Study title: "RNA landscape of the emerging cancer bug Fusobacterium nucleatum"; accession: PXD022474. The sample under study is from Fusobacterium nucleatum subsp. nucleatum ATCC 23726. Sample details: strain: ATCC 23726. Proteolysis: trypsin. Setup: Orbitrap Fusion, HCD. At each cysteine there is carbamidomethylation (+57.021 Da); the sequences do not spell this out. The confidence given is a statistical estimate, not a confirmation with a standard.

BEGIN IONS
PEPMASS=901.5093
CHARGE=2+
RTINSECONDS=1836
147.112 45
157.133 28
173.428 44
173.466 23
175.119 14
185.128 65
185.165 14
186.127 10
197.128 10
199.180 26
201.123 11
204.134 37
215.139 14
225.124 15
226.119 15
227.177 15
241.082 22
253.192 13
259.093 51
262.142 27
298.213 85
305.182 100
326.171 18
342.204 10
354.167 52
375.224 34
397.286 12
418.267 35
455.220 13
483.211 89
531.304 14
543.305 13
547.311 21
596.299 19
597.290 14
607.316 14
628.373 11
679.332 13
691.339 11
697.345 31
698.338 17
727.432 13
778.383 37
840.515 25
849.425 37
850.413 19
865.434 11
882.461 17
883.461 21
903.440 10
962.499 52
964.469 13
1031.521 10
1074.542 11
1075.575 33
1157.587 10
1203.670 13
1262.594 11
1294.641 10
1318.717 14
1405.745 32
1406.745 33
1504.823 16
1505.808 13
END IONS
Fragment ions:
m/z 298.213: b3
m/z 185.128: b2
m/z 962.499: y9
m/z 147.112: y1
m/z 849.425: y8
m/z 778.383: y7
m/z 375.224: y3
m/z 1406.745: y13 13C
m/z 1075.575: y10
m/z 1405.745: y13
m/z 157.133: a2
m/z 262.142: y2
m/z 840.515: b8
m/z 1504.823: y14
m/z 1318.717: y12
m/z 531.304: y5
m/z 1203.670: y11
m/z 727.432: b7
m/z 397.286: b4
m/z 691.339: y6
Peptide candidates: {"ALLVSDKILASCGVLDK": "secure"}
Elemental formula: C79H140N20O25S; Error: +1.2 ppm; Intensity explained: 39%; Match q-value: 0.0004; Precursor neutral mass: 1801.004 Da